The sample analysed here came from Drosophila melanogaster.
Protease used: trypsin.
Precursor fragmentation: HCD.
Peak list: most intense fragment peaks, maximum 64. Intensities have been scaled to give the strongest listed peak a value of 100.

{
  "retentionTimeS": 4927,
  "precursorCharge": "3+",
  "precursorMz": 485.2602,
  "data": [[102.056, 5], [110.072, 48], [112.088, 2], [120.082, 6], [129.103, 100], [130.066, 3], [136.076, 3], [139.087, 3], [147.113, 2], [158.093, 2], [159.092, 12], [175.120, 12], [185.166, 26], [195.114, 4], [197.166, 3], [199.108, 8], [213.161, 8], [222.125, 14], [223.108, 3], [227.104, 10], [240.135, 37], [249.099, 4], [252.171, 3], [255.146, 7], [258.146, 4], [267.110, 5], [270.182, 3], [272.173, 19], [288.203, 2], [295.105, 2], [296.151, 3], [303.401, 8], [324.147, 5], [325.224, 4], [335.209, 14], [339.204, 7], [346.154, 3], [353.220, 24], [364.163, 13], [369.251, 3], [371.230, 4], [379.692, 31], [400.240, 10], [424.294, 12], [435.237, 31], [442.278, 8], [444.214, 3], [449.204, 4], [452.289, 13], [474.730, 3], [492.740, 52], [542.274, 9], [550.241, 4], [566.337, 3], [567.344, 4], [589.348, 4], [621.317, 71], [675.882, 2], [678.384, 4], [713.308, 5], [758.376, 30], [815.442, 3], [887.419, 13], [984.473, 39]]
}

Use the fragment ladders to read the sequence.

Neutral precursor mass: 1452.759 Da, from m/z 485.2602 at charge 3+.

Reading the y ions from the C-terminus, with water plus a proton (19.018) as the start:
y1 175.120: +156.102 = R
y2 272.173: +97.053 = P
y3 435.237: +163.064 = Y
y4 621.317: +186.080 = W
y5 758.376: +137.059 = H
y6 887.419: +129.043 = E
y7 984.473: +97.054 = P
Between the last y ion and the whole peptide (MH+): 469.29 = a gap of unknown composition

The b series goes from the N-terminus, and its starting value is a proton (1.007):
b2 258.146: +257.139 = maybe E + K, or R + T; order not shown
b3 371.230: +113.084 = L/I

The complement of y 984.473 lies 99.07 from b 371.230: V

These steps get as far as (257.139 Da)LVPEHWYPR, leaving the gaps open. L = Leu or Ile.

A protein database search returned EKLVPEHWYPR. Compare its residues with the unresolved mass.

257.139 = EK (calculated 257.138)
Calculated mass 1452.751 Da; observed 1452.759 Da.

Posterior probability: 99%
Fragment annotation: 175.120 [y1], 272.173 [y2], 435.237 [y3], 621.317 [y4], 758.376 [y5], 379.692 [y5(2+)], 887.419 [y6], 444.214 [y6(2+)], 984.473 [y7], 492.740 [y7(2+)], 542.274 [y8(2+)], 258.146 [b2], 371.230 [b3], 158.093 [y1-17], 255.146 [y2-17], 240.135 [b2-18], 353.220 [b3-18], 452.289 [b4-18], 678.384 [b6-18], 815.442 [b7-18], 102.056 [a1], 185.166 [internal LV-28], 199.108 [internal PE-28], 213.161 [internal LV], 227.104 [internal PE], 249.099 [internal EH-18], 267.110 [internal EH], 296.151 [internal HW-28], 324.147 [internal HW], 346.154 [internal PEH-18], 364.163 [internal PEH], 550.241 [internal PEHW], 713.308 [internal PEHWY], 110.072 [Imm-H], 112.088 [Imm-R-17], 136.076 [Imm-Y], 159.092 [Imm-W]